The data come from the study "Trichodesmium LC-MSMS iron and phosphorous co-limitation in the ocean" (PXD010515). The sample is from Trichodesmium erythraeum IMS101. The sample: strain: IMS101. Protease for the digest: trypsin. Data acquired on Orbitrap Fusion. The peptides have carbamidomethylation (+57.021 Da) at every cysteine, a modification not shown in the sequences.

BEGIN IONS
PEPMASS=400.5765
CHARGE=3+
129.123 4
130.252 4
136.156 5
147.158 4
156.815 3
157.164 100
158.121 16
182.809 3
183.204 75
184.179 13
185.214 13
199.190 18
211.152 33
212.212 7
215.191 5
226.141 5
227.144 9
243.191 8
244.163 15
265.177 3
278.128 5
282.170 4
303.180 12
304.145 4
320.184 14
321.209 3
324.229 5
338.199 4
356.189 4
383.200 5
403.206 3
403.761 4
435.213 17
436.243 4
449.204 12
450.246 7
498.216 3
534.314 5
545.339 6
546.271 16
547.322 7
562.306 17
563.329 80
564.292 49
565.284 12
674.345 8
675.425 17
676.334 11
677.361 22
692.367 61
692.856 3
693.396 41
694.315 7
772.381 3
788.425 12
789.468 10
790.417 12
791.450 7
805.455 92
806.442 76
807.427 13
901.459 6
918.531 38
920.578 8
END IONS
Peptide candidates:
1. AIPLLEYRPK 99%
PTMs: none
Calculated monoisotopic mass: 1198.7074 Da
Intensity explained: 31%
Bond coverage: 5 of 9
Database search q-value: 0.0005
From protein: Phycobilisome linker polypeptide (Tery_3909, Q10XT2)
Position in protein: 2-11
Organism: Trichodesmium erythraeum
Order not fixed by the main ion series: A1-P3, Y7-R8, P9-K10
Identified fragments: 244.163 y2, 563.329 y4, 692.367 y5, 805.455 y6, 918.531 y7, 282.170 b3, 227.144 y2-NH3, 674.345 y5-H2O, 788.425 y6-NH3, 324.229 int IPL, 449.204 int EYR